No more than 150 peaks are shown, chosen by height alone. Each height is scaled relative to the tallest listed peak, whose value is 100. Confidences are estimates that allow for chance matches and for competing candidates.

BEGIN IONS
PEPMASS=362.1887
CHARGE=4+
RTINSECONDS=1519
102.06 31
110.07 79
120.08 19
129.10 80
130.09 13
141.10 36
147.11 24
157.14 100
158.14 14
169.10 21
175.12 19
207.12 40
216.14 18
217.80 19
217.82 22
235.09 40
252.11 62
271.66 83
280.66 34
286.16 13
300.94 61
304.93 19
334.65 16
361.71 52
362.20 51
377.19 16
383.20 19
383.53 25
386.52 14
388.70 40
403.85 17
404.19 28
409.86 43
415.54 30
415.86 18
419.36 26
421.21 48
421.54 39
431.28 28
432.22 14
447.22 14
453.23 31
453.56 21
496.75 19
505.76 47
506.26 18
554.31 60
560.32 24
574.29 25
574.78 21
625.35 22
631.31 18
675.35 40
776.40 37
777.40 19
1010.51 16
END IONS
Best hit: ALNHSFTDEQRK
Certainty: 99%
Alternative assignments: nothing close
Mods: none | Calculated mass: 1444.7059 Da | Precursor mass error: +13.7 ppm | Backbone bonds with an ion: 8 of 11 | Protein match: Coproporphyrin III ferrochelatase (hemH, A0A2X0R689) | Protein's organism: Brochothrix thermosphacta | Precursor neutral mass: 1444.726 Da | Order not shown by the fragments: A1-L2, S5-F6, Q10-R11
Explained peaks: 147.11 y1 +K, 431.28 y3 +QR, 216.14 y3 2+, 560.32 y4 +E, 280.66 y4 2+, 675.35 y5 +D, 776.40 y6 +T, 388.70 y6 2+, 1010.51 y8 +SF, 505.76 y8 2+, 574.29 y9 2+ +H, 383.20 y9 3+, 631.31 y10 2+ +N, 421.21 y10 3+, 129.10 y1-H2O, 130.09 y1-NH3, 271.66 y4-H2O 2+, 453.23 y7-H2O 2+, 496.75 y8-H2O 2+, 377.19 b7-H2O 2+, 157.14 a2, 252.11 int(NH), 102.06 Imm-E, 110.07 Imm-H, 120.08 Imm-F, 158.14 a2 isotope, 383.53 y9 3+ isotope, 421.54 y10 3+ isotope, 506.26 y8 2+ isotope, 777.40 y6 isotope

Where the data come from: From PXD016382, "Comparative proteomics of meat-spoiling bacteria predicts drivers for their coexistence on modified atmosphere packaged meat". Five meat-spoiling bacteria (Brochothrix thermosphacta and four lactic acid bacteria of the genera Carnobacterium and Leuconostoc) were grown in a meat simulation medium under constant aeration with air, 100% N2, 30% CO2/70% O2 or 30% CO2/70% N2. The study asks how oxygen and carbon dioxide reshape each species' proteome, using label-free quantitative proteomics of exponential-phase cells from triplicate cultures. The sample: material: bacterial cells; medium: meat simulation medium; time: exponential growth phase. Peptides were produced with trypsin as the protease. Acquisition details: instrument Q Exactive HF-X, fragmentation HCD.